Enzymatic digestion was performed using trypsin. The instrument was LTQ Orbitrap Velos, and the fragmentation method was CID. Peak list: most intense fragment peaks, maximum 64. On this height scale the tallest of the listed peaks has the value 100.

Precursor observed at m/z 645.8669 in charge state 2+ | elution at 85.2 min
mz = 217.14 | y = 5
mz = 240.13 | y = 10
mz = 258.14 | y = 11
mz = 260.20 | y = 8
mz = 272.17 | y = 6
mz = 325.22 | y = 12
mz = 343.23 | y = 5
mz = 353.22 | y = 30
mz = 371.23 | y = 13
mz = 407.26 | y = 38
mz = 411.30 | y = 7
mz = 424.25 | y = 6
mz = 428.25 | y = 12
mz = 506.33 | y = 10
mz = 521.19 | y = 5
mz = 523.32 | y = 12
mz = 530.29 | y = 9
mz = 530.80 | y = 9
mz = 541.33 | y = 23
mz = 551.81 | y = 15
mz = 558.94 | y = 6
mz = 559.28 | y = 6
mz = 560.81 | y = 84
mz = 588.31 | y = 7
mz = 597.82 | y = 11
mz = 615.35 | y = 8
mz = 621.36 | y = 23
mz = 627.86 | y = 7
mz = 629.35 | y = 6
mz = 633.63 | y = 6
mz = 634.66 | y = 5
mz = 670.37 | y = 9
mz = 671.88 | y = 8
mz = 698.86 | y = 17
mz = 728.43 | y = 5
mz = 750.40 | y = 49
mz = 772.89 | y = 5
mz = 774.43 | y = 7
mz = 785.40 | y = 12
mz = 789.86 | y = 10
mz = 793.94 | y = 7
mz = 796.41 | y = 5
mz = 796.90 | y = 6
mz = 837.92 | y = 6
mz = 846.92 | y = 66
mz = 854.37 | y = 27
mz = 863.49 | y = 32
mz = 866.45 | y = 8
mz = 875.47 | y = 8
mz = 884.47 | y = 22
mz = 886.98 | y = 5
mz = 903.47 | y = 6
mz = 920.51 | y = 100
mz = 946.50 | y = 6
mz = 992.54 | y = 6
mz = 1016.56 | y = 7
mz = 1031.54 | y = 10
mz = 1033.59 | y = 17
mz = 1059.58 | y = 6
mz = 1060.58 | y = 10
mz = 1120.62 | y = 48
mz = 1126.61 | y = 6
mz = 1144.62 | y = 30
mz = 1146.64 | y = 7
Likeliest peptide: AVSLGLEDVFIK
How sure: 0.99
Mods: none; Theoretical neutral mass: 1289.7231 Da; Explained intensity: 65%; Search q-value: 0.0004; Precursor neutral mass: 1289.719 Da
Fragment annotation: 240.13 = b3-H2O | 258.14 = b3 | 260.20 = y2 | 343.23 = a4 | 353.22 = b4-H2O | 371.23 = b4 | 407.26 = y3 | 428.25 = b5 | 506.33 = y4 | 523.32 = b6-H2O | 541.33 = b6 | 551.81 = y10-H2O++ | 560.81 = y10++ | 621.36 = y5 | 670.37 = b7 | 750.40 = y6 | 785.40 = b8 | 863.49 = y7 | 866.45 = b9-H2O | 884.47 = b9 | 920.51 = y8 | 1016.56 = y9-NH3 | 1031.54 = b10 | 1033.59 = y9 | 1120.62 = y10 | 1126.61 = b11-H2O | 1144.62 = b11